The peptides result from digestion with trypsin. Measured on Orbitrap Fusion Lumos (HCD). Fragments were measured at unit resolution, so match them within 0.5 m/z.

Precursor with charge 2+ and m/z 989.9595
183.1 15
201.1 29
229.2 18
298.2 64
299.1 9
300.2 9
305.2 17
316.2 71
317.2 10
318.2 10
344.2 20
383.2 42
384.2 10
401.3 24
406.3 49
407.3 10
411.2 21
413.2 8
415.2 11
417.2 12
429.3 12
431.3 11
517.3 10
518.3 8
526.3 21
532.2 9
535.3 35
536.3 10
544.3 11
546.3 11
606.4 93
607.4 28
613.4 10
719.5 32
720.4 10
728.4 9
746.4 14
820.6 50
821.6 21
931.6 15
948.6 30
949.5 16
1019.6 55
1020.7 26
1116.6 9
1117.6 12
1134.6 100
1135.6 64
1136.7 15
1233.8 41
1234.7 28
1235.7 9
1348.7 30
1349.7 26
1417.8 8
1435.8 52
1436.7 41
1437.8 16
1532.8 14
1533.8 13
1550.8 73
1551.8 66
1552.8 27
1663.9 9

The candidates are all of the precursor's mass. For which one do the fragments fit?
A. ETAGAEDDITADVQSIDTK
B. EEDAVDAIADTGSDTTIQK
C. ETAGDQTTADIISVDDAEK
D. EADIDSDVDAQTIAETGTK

Chosen: D (EADIDSDVDAQTIAETGTK).

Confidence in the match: 0.99
Fragment matches:
305.2 y3+ +GTK
406.3 y4+ +T
535.3 y5+ +E
606.4 y6+ +A
719.5 y7+ +I
820.6 y8+ +T
948.6 y9+ +Q
1019.6 y10+ +A
1134.6 y11+ +D
1233.8 y12+ +V
1348.7 y13+ +D
1435.8 y14+ +S
1550.8 y15+ +D
1663.9 y16+ +I
201.1 b2+ +EA
316.2 b3+ +D
429.3 b4+ +I
544.3 b5+ +D
746.4 b7+ +SD
517.3 y5-H2O+
931.6 y9-NH3+
1116.6 y11-H2O+
1117.6 y11-NH3+
1417.8 y14-H2O+
1532.8 y15-H2O+
183.1 b2-H2O+
298.2 b3-H2O+
411.2 b4-H2O+
526.3 b5-H2O+
613.4 b6-H2O+
728.4 b7-H2O+
401.3 a4+
407.3 y4+ M+1
536.3 y5+ M+1
607.4 y6+ M+1
720.4 y7+ M+1
821.6 y8+ M+1
949.5 y9+ M+1
1020.7 y10+ M+1
1135.6 y11+ M+1
1234.7 y12+ M+1
1349.7 y13+ M+1
1436.7 y14+ M+1
1551.8 y15+ M+1